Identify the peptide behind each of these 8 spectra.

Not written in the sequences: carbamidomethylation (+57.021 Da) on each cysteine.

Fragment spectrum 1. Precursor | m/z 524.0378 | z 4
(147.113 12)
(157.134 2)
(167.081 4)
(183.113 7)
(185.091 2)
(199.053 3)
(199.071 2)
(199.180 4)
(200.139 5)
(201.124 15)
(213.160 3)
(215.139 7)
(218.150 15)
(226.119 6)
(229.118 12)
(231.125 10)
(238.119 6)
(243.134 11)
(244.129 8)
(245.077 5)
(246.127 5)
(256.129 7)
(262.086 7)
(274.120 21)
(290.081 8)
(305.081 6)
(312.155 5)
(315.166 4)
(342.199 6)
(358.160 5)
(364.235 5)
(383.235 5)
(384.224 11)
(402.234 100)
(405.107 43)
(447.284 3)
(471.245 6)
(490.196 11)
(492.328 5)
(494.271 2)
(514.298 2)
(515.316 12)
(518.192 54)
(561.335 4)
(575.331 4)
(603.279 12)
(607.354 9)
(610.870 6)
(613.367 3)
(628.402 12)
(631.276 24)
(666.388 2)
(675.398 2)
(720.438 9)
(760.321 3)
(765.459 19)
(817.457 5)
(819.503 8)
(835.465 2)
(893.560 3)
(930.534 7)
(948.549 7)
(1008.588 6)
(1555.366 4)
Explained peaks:
147.11,y1 +K
218.15,y2 +A
402.23,y4 +PS
515.32,y5 +I
628.40,y6 +L
765.46,y7 +H
383.24,y7(2+)
893.56,y8 +K
447.28,y8(2+)
1008.59,y9 +D
561.34,y10(2+) +L
610.87,y11(2+) +V
675.40,y12(2+) +E
607.35,y16(3+)
274.12,b2 +IC
518.19,b4 +ED
631.28,b5 +I
200.14,y2-H2O
201.12,y2-NH3
384.22,y4-H2O
666.39,y12-H2O(2+)
246.13,a2
490.20,a4
603.28,a5
167.08,PS-H2O internal
185.09,PS internal
213.16,VL internal
215.14,LE-CO internal
229.12,DI internal
238.12,PSA-H2O internal
243.13,LE internal
244.13,DK internal
245.08,ED internal
256.13,PSA internal
262.09,CE-CO internal
290.08,CE internal
358.16,EDI internal
364.24,HLI internal
405.11,CED internal
471.25,EDIL internal
492.33,KHLI internal
494.27,LDKH internal
Interpretation: ICEDILEVLDKHLIPSAK (confidence 99%)

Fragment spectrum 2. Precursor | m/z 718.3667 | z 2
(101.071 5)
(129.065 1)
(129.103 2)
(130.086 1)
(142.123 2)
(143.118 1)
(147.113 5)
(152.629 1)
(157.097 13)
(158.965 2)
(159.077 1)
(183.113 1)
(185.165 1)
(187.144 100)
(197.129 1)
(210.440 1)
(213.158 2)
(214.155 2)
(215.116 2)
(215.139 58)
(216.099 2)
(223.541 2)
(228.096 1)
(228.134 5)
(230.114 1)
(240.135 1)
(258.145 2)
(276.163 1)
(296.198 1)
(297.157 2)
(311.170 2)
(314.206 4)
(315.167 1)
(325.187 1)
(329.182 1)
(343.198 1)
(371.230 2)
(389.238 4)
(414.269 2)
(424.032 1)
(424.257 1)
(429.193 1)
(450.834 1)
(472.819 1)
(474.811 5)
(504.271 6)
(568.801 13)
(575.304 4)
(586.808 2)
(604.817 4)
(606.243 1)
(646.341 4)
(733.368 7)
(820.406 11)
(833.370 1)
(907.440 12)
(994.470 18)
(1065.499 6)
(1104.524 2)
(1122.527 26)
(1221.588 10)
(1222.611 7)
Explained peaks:
147.11,y1 +K
389.24,y3 +LE
504.27,y4 +D
575.30,y5 +A
646.34,y6 +A
733.37,y7 +S
820.41,y8 +S
907.44,y9 +S
994.47,y10 +S
1065.50,y11 +A
1122.53,y12 +G
1221.59,y13 +V
215.14,b2 +TI
314.21,b3 +V
371.23,b4 +G
129.10,y1-H2O
130.09,y1-NH3
258.15,y2-H2O
1104.52,y12-H2O
197.13,b2-H2O
296.20,b3-H2O
424.26,b5-H2O
187.14,a2
101.07,GA-CO internal
129.07,GA internal
157.10,VG internal
159.08,AS internal
185.17,IV-CO internal
213.16,IV internal
216.10,GAS internal
228.13,VGA internal
230.11,SAA internal
315.17,VGAS internal
Interpretation: TIVGASSSSAADLEK (confidence 99%)

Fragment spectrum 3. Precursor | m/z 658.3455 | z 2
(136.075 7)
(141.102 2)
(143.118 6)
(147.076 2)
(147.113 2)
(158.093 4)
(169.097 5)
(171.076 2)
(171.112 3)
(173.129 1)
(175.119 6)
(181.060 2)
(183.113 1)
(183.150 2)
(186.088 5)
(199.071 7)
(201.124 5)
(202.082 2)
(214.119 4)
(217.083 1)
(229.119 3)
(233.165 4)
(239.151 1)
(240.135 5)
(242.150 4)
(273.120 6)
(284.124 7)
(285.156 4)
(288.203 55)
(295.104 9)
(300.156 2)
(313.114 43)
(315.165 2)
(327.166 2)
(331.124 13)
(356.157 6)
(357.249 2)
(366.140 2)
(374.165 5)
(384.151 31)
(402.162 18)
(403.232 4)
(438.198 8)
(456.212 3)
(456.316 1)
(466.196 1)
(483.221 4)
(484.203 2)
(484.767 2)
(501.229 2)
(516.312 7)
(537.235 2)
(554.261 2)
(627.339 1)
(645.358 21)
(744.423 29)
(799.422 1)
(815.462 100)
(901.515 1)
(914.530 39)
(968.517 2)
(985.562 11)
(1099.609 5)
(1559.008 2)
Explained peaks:
175.12,y1 +R
288.20,y2 +L
403.23,y3 +D
516.31,y4 +L
645.36,y5 +E
744.42,y6 +V
815.46,y7 +A
914.53,y8 +V
985.56,y9 +A
1099.61,y10 +N
217.08,b2 +ES
331.12,b3 +N
402.16,b4 +A
501.23,b5 +V
158.09,y1-NH3
199.07,b2-H2O
313.11,b3-H2O
384.15,b4-H2O
483.22,b5-H2O
484.20,b5-NH3
554.26,b6-H2O
374.17,a4
143.12,AV-CO internal
171.11,AV internal
186.09,NA internal
201.12,VE-CO internal
202.08,SN internal
229.12,VE internal
242.15,AVA internal
273.12,SNA internal
285.16,NAV internal
300.16,AVE internal
Interpretation: ESNAVAVELDLR (confidence 99%)

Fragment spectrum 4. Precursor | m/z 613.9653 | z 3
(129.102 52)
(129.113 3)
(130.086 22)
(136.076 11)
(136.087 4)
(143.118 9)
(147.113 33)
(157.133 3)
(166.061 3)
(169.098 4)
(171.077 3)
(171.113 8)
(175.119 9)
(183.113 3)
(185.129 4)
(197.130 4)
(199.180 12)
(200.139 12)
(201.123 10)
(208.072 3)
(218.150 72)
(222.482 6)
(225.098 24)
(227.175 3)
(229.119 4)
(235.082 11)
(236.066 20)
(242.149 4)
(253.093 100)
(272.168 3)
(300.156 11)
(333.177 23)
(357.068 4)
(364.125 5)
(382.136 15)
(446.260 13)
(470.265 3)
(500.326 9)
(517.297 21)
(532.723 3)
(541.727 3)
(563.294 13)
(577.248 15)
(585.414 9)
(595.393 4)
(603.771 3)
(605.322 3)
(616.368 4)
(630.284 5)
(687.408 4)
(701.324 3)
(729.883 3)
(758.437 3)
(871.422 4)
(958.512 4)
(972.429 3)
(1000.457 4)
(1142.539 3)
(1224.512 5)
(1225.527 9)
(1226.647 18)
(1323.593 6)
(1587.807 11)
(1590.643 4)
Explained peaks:
147.11,y1 +K
218.15,y2 +A
333.18,y3 +D
446.26,y4 +L
517.30,y5 +A
616.37,y6 +V
687.41,y7 +A
758.44,y8 +A
958.51,y10 +AE
729.88,y15(2+)
1587.81,y16 +E
253.09,b2 +DH
382.14,b3 +E
541.73,b10(2+)
577.25,b11(2+) +A
1224.51,b12 +A
1323.59,b13 +V
129.10,y1-H2O
130.09,y1-NH3
200.14,y2-H2O
201.12,y2-NH3
235.08,b2-H2O
364.13,b3-H2O
532.72,b10-H2O(2+)
225.10,a2
143.12,AV-CO internal
157.13,AL-CO internal
171.11,AV internal
185.13,AL internal
229.12,LD internal
242.15,AAV internal
300.16,ALD internal
129.11,imm R
Interpretation: DHESARADAEAAVALDAK (confidence 99%)

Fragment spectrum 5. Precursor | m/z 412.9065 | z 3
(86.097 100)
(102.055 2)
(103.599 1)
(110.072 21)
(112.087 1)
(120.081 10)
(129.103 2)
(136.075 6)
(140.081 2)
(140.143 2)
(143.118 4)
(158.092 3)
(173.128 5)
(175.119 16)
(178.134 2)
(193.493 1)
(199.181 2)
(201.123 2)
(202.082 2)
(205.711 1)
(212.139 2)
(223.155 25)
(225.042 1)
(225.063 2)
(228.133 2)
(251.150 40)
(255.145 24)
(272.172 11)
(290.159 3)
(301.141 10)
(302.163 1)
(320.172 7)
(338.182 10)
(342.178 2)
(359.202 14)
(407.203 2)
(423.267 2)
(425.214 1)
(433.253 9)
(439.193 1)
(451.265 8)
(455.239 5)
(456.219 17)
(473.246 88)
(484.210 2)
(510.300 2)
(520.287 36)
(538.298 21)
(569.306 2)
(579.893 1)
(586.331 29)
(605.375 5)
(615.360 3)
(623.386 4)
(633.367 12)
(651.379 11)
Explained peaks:
175.12,y1 +R
272.17,y2 +P
359.20,y3 +S
473.25,y4 +N
586.33,y5 +I
251.15,b2 +HI
338.18,b3 +S
451.27,b4 +I
538.30,b5 +S
651.38,b6 +L
158.09,y1-NH3
255.15,y2-NH3
342.18,y3-NH3
455.24,y4-H2O
456.22,y4-NH3
569.31,y5-NH3
320.17,b3-H2O
433.25,b4-H2O
520.29,b5-H2O
633.37,b6-H2O
223.16,a2
423.27,a4
510.30,a5
623.39,a6
173.13,IS-CO internal
201.12,IS internal
202.08,NS internal
228.13,IN internal
86.10,imm L/I
110.07,imm H
112.09,imm R-NH3
Interpretation: HISISLINSPR (confidence 99%)

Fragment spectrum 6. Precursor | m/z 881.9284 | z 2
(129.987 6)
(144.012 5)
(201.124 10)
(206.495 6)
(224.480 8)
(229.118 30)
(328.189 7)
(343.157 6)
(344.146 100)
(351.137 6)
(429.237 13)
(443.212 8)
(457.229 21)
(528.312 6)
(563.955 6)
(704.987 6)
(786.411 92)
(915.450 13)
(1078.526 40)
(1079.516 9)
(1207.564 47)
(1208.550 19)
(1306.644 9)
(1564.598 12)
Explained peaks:
786.41,y8
915.45,y9 +E
1078.53,y10 +Y
1207.56,y11 +E
1306.64,y12 +V
229.12,b2 +LD
344.15,b3 +D
457.23,b4 +L
201.12,a2
429.24,a4
328.19,DLV internal
443.21,DDLV internal
Interpretation: LDDLVEYEPTGASTPR (confidence 90%)

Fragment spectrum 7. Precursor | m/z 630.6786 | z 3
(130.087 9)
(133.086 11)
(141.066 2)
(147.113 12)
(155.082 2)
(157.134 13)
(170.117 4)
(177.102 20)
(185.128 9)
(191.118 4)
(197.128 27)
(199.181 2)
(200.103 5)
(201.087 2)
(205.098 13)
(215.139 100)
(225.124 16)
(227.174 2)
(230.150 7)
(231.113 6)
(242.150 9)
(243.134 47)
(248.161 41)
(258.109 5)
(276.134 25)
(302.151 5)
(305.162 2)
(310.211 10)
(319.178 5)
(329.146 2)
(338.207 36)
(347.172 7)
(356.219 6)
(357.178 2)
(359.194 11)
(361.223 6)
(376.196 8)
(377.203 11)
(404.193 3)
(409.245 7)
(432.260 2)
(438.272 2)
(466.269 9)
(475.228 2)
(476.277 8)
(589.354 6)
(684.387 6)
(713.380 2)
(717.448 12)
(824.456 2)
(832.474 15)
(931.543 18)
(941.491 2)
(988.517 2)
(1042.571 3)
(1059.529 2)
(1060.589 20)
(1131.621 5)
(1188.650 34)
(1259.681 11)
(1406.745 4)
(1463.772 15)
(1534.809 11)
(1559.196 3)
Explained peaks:
147.11,y1 +K
248.16,y2 +T
377.20,y3 +E
476.28,y4 +V
589.35,y5 +L
717.45,y6 +K
832.47,y7 +D
931.54,y8 +V
1060.59,y9 +E
1131.62,y10 +A
1188.65,y11 +G
1259.68,y12 +A
1406.75,y13 +F
1463.77,y14 +G
1534.81,y15 +A
824.46,y16(2+) +L
243.13,b2 +EL
356.22,b3 +L
130.09,y1-NH3
230.15,y2-H2O
359.19,y3-H2O
1042.57,y9-H2O
225.12,b2-H2O
338.21,b3-H2O
409.25,b4-H2O
215.14,a2
157.13,LA-CO internal
177.10,GF-CO internal
185.13,LA internal
199.18,LL-CO internal
200.10,AGA internal
201.09,AE internal
205.10,GF internal
227.17,LL internal
242.15,LAG internal
258.11,GAE internal
276.13,AGF internal
329.15,AGAE internal
347.17,AGFA internal
357.18,GAEV internal
Interpretation: ELLAGFAGAEVDKLVETK (confidence 99%)

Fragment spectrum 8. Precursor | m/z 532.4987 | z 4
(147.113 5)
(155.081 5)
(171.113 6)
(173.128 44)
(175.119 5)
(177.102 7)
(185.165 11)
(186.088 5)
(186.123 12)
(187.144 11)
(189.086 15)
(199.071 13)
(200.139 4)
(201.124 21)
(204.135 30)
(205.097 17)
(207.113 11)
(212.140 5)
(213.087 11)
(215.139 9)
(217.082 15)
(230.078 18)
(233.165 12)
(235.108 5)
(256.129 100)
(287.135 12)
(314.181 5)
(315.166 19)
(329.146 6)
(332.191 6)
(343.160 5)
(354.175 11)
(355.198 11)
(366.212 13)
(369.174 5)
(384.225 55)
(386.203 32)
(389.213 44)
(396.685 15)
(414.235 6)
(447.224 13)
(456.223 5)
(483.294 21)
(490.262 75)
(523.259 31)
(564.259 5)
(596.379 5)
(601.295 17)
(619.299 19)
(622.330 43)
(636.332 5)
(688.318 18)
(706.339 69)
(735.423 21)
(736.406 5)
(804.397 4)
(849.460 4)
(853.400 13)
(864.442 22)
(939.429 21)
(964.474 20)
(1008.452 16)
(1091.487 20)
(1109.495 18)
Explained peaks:
147.11,y1 +K
204.14,y2 +G
332.19,y3 +Q
389.21,y4 +G
490.26,y5 +T
619.30,y6 +E
706.34,y7 +S
853.40,y8 +F
200.14,b2 +KA
386.20,b4 +AD
396.69,b8(2+)
939.43,b9 +F
564.26,b11(2+) +ST
186.12,y2-H2O
314.18,y3-H2O
315.17,y3-NH3
601.30,y6-H2O
688.32,y7-H2O
369.17,b4-NH3
1008.45,b10-H2O
1109.50,b11-H2O
287.14,TGQ internal
Interpretation: KAADPDHGFSTFFSETGQGK (confidence 99%)

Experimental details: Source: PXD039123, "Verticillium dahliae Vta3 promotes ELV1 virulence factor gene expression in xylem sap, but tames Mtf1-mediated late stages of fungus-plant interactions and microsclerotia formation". The sample originates from Verticillium dahliae JR2. Mycelium grown 5 days in potato dextrose medium; protein extraction, GFP-Trap agarose pull-down, chloroform-methanol extraction, trypsin digest with RapiGest, StageTip cleanup; nanoLC-MS/MS on Q Exactive HF (HCD), MaxQuant/Perseus label-free analysis. Digestion protease: trypsin. Instrument = Q Exactive HF. Where isotope peaks gave a fragment's charge, it was converted to its singly charged m/z.